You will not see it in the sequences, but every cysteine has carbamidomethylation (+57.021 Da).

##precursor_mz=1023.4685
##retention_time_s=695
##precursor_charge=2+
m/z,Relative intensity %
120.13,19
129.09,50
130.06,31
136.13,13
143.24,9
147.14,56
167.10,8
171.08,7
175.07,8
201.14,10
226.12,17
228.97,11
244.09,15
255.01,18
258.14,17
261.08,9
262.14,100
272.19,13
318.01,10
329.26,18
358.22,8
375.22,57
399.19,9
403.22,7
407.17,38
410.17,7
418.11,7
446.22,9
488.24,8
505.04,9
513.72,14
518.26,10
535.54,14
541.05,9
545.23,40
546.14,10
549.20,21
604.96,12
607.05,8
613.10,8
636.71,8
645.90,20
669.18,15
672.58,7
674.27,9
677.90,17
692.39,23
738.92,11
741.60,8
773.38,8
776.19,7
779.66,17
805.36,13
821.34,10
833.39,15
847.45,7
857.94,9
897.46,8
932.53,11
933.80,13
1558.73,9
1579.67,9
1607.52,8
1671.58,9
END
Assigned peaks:
147.14: y1
262.14: y2
375.22: y3
488.24: y4
545.23: y5
692.39: y6
821.34: y7
272.19: b2
669.18: b5
897.46: b7
513.72: b8(2+)
549.20: b9(2+)
613.10: b10(2+)
677.90: b11(2+)
1558.73: b13
1671.58: b14
129.09: y1-H2O
358.22: y3-NH3
932.53: y8-NH3
255.01: b2-NH3
418.11: b3-NH3
407.17: a3
244.09: a2 or y2-H2O
120.13: immonium F
136.13: immonium Y
546.14: y5 iso1
Likeliest peptide: DRYM(ox)SPMEAQEFGILDK
Confidence: 90%
Next best: DRYMSPM(ox)EAQEFGILDK (10%)
The doubt is over which residue is modified.
PTMs: oxidation on M4
Formula: C88H136N22O30S2
Calculated mass: 2044.9234 Da
Matched intensity: 59%
Bond coverage: 12 of 16
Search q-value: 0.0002
Stretches of unproven order: D1-R2, Y3-S5, P6-M7

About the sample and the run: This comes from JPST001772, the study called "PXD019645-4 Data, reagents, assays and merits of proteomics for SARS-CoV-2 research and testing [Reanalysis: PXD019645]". Proteins were cut into peptides with trypsin. Instrument | Orbitrap Fusion Lumos. The fragment scans are low resolution (about ±0.5 m/z).